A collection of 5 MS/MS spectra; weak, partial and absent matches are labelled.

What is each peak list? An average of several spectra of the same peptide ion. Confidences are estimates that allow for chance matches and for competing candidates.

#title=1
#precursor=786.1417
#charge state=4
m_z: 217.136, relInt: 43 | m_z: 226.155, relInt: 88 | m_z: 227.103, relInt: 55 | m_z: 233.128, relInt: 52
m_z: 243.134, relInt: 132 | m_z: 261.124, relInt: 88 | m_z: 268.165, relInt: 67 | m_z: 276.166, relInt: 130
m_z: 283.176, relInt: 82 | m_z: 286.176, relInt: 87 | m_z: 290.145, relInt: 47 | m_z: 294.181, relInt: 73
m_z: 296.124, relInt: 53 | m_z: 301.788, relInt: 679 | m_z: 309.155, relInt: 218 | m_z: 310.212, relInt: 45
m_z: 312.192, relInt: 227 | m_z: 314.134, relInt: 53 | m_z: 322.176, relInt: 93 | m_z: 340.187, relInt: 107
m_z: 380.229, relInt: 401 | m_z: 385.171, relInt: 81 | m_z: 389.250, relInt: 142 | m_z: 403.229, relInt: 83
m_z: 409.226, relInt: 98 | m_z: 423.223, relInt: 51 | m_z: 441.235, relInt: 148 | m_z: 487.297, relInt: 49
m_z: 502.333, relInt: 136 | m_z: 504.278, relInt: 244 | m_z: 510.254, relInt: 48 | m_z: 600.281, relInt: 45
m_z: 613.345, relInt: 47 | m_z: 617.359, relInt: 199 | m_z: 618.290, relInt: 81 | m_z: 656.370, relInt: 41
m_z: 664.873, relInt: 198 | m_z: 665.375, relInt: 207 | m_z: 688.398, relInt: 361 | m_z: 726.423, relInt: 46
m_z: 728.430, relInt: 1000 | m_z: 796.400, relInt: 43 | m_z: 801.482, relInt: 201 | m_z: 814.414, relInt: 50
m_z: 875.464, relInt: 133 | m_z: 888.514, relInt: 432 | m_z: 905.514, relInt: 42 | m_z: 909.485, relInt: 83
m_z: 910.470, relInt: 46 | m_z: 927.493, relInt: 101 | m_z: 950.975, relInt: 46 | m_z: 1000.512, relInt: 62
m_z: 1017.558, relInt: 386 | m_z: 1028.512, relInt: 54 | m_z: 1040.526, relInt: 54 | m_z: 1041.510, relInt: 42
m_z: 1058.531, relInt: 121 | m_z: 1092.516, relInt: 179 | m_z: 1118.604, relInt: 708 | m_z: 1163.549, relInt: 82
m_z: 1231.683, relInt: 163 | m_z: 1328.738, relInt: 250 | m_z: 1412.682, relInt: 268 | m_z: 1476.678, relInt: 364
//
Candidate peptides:
#1 LATMSNPVLMLSPGPGVPSEAGC[Carbamidomethyl]M[Oxidation]PELLTR, probability 0.90
Fragment annotation: 268.17 = b(3)-H2O, 276.17 = y(2), 286.18 = b(3), 296.12 = int. PSE-H2O, 309.16 = int. PGPG, 310.21 = int. PVL, 314.13 = int. PSE, 322.18 = int. PEL-H2O, 340.19 = int. PEL, 385.17 = int. PSEA, 389.25 = y(3), 502.33 = y(4), 600.28 = b(6)-H2O, 618.29 = b(6), 728.43 = y(6), 796.40 = b(8)-H2O, 814.41 = b(8), 875.46 = y(7), 909.49 = b(9)-H2O, 910.47 = b(9)-NH3, 927.49 = b(9), 1028.51 = y(9)-CH4SO, 1040.53 = b(10)-H2O, 1041.51 = b(10)-NH3, 1058.53 = b(10), 1092.52 = y(9), 1163.55 = y(10), 1412.68 = y(13)-CH4SO, 1476.68 = y(13)

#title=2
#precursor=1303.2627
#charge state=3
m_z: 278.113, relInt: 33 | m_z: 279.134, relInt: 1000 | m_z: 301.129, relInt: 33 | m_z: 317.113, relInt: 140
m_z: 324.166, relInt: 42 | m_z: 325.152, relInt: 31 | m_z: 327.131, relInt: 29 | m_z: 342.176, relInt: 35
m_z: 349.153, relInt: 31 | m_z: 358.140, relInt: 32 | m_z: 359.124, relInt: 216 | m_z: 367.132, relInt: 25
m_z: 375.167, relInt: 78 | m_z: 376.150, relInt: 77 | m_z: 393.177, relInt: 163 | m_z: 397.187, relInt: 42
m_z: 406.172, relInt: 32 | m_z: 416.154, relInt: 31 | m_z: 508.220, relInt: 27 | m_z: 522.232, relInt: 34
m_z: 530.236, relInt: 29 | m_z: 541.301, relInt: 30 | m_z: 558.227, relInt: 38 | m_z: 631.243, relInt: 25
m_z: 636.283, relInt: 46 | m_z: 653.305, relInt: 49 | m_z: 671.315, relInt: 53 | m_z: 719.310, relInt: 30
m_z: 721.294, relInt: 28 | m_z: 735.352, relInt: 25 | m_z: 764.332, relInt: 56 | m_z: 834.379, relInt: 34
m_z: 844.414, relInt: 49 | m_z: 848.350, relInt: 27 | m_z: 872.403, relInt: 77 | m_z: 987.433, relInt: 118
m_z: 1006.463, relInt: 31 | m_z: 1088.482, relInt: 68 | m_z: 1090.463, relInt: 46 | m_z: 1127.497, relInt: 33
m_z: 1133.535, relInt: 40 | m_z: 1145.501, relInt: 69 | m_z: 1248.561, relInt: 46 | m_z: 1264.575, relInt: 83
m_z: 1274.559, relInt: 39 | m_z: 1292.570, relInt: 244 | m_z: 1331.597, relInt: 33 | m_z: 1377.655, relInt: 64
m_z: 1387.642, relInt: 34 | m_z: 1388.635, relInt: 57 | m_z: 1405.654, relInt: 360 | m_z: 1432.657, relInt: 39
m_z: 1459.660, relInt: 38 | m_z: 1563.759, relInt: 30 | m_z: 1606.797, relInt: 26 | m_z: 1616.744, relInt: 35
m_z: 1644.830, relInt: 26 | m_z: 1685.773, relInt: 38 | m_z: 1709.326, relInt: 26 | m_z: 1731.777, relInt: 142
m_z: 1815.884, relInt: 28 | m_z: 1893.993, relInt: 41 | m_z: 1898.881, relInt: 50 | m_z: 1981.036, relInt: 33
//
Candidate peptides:
#1 LGWSQYHDTGFIPNN[Deamidated]GPTHENQLGAGAFGGYQVNPY, probability 0.85
#2 other, probability 0.15
Fragment annotation: 278.11 = int. GGY, 279.13 = y(2), 301.13 = int. YH, 327.13 = int. PNN[Deamidated], 342.18 = int. QVN, 349.15 = int. GYQ, 375.17 = y(3)-H2O, 376.15 = y(3)-NH3, 393.18 = y(3), 406.17 = int. GGYQ, 416.15 = int. YHD, 735.35 = b(6), 844.41 = a(7), 872.40 = b(7), 987.43 = b(8), 1088.48 = b(9), 1127.50 = b(10)-H2O, 1145.50 = b(10), 1264.58 = a(11), 1274.56 = b(11)-H2O, 1292.57 = b(11), 1377.66 = a(12), 1387.64 = b(12)-H2O, 1388.64 = b(12)-NH3, 1405.65 = b(12), 1432.66 = b(27)++, 1616.74 = b(14), 1731.78 = b(15)

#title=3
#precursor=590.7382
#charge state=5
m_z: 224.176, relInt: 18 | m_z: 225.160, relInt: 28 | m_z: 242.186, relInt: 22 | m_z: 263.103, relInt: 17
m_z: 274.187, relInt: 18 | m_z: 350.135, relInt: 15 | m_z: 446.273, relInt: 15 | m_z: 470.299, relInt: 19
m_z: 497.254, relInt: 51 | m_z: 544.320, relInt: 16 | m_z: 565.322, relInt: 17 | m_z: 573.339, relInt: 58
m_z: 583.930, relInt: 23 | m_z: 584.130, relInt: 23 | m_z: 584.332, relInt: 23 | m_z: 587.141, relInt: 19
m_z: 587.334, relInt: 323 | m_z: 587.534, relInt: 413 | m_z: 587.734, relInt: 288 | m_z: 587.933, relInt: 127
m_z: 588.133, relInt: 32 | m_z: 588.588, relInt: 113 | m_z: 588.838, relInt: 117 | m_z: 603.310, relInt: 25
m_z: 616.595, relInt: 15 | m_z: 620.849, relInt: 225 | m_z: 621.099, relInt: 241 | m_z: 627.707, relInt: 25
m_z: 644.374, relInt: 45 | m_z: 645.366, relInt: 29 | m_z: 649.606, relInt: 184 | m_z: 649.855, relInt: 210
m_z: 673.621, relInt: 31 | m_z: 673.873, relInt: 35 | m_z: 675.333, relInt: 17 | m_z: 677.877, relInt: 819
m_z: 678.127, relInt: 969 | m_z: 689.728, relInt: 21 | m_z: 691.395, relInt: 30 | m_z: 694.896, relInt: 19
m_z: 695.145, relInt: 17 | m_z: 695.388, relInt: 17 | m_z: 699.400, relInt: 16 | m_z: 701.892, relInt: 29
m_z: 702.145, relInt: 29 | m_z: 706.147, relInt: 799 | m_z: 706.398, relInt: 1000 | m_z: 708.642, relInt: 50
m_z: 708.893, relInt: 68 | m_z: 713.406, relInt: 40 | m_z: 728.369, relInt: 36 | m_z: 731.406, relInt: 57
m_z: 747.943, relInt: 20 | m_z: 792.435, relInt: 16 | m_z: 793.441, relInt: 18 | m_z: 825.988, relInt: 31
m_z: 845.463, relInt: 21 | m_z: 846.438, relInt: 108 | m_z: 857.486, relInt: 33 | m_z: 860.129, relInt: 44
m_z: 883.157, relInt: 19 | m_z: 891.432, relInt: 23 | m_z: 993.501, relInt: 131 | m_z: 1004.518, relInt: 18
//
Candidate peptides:
#1 KILDANALGDGSPAASIVGSVAVIVTILQR[Deamidated], probability 0.40
#2 KILDAN[Deamidated]ALGDGSPAASIVGSVAVIVTILQR, probability 0.10
#3 other, probability 0.50
Fragment annotation, taking the likeliest candidate: 224.18 = b(2)-H2O, 225.16 = b(2)-NH3, 242.19 = b(2), 470.30 = b(4), 497.25 = b(10)-H2O++, 587.14 = prec-H2O^5, 587.33 = prec-NH3^5, 587.53 = prec-NH3^5 M+1, 587.73 = prec-NH3^5 M+2, 587.93 = prec-NH3^5 M+3, 713.41 = y(6)-NH3, 993.50 = b(10)-H2O, 1004.52 = b(22)++

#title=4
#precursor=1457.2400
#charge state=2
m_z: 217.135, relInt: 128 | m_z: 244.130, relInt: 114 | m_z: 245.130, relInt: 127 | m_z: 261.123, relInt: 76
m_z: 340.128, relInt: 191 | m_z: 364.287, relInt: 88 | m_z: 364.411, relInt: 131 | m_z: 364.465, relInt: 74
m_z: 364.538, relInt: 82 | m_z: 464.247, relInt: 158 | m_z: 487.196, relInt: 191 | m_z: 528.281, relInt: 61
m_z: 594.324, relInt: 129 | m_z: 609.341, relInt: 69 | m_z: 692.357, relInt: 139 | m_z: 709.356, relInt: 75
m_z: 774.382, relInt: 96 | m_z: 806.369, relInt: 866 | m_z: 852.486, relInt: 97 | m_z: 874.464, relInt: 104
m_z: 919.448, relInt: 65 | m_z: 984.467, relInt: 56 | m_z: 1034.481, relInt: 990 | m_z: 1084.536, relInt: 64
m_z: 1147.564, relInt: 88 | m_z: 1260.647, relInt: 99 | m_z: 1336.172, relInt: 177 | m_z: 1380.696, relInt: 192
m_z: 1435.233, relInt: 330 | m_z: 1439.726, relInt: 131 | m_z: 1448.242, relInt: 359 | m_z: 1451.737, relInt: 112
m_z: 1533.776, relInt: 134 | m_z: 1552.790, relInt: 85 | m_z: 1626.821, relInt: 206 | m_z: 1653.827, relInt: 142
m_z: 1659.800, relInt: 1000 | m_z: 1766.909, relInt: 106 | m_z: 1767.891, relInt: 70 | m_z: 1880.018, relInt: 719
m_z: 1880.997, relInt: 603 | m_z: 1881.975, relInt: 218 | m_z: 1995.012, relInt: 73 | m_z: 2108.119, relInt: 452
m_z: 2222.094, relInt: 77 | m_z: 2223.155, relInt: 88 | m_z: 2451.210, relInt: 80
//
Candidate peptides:
#1 LEREYDLDLITTAPTVVYEVETTSR, probability 0.99
Fragment annotation: 245.13 = y(2)-NH3, 464.25 = y(4), 528.28 = b(4), 692.36 = y(6), 806.37 = b(6), 919.45 = b(7), 984.47 = y(8), 1034.48 = b(8), 1147.56 = b(9), 1260.65 = b(10), 1336.17 = y(23)++, 1380.70 = y(12), 1448.24 = prec-H2O++, 1451.74 = y(13), 1533.78 = b(13), 1552.79 = y(14), 1653.83 = y(15), 1766.91 = y(16), 1767.89 = y(16) M+1, 1880.02 = y(17), 1881.00 = y(17) M+1, 1881.98 = y(17) M+2, 1995.01 = y(18), 2108.12 = y(19), 2222.09 = b(19), 2223.16 = y(20)

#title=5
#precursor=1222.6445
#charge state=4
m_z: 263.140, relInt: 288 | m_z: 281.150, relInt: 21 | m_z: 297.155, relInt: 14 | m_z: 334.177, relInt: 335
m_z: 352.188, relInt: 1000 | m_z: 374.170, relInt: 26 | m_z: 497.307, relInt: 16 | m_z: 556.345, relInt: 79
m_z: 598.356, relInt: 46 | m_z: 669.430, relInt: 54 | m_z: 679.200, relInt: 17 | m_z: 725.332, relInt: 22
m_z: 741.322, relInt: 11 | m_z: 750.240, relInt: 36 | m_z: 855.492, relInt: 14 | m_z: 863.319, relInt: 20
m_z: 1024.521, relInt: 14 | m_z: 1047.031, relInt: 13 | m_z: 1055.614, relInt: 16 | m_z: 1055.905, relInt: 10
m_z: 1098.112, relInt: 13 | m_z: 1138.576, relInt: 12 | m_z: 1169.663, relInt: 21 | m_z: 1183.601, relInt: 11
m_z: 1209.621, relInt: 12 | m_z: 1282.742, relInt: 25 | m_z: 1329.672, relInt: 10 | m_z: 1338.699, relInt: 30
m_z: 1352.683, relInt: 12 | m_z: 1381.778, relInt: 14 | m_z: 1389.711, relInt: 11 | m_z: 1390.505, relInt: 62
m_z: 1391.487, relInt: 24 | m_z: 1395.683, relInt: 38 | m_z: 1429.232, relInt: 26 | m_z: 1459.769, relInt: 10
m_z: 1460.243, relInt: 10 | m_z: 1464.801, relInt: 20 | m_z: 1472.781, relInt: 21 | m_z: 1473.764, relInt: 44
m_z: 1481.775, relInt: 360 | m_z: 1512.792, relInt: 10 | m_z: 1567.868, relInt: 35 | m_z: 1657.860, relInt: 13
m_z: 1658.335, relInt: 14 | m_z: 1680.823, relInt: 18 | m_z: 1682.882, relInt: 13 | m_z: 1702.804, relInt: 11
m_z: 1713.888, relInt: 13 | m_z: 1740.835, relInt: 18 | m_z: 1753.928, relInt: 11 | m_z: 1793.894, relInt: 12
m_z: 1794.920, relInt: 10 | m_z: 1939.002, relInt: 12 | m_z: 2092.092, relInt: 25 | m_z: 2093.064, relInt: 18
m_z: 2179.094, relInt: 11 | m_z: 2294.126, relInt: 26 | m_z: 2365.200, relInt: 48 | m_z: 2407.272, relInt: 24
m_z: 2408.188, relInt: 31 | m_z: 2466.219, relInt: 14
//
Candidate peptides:
#1 LEDMQAAAAAN[Deamidated]VGTKVLVRTGKPVTPEAENAADWVLNSLADLPQAIK, probability 0.80
#2 LEDMQAAAAANVGTKVLVRTGKPVTPEAEN[Deamidated]AADWVLNSLADLPQAIK, probability 0.10
Fragment annotation, taking the likeliest candidate: 556.35 = y(5), 669.43 = y(6), 741.32 = b(7)-H2O, 855.49 = y(8), 1055.61 = y(10), 1169.66 = y(11), 1282.74 = y(12), 1329.67 = y(38)+++, 1381.78 = y(13), 1395.68 = y(26)++, 1567.87 = y(14), 1682.88 = y(15), 1753.93 = y(16), 1794.92 = b(35)-NH3++, 1939.00 = y(18), 2092.09 = y(41)-NH3++, 2365.20 = y(22), 2466.22 = y(23)

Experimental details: The sample was sourced from Escherichia coli. Note that fragmentation was by HCD.